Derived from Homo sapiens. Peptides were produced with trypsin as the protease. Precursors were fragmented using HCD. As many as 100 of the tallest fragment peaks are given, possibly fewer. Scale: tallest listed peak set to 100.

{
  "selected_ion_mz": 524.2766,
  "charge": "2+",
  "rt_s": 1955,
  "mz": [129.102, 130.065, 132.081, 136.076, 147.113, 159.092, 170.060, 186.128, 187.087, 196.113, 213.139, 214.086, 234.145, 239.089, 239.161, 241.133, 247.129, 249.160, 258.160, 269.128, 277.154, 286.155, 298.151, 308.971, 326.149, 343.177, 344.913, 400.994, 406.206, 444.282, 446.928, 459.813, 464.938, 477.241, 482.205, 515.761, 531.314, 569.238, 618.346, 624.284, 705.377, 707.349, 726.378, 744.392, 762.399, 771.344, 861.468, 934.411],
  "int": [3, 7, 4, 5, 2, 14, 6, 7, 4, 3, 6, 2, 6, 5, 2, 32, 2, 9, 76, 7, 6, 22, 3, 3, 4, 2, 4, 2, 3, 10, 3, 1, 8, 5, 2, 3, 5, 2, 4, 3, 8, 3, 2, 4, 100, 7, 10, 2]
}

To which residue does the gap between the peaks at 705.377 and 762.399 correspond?
For a gap of 57.022, the match is glycine (G), with residue mass 57.021.

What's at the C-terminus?
That is lysine (K).

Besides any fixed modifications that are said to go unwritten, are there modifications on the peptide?
No modifications to list.

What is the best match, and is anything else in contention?
* WVGSSSPISK (99%)

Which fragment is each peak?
[(147.113, "y1"), (234.145, "y2"), (444.282, "y4"), (531.314, "y5"), (618.346, "y6"), (705.377, "y7"), (762.399, "y8"), (861.468, "y9"), (286.155, "b2"), (343.177, "b3"), (129.102, "y1-H2O"), (744.392, "y8-H2O"), (258.160, "a2"), (515.761, "precursor-NH3²⁺"), (159.092, "imm W")]

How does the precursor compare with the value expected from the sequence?
Theoretical m/z 524.2771; mass error -1.0 ppm.

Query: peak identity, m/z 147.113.
The identity of the m/z 147.113 peak is y1: the last residue (K), charge 1+.

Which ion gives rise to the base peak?
The peak at m/z 762.399 comes from y8, that is, the last 8 residues (GSSSPISK), charge 1+.

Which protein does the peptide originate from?
Transmembrane protein 186 (TMEM186, Q96B77), residues 36 to 45.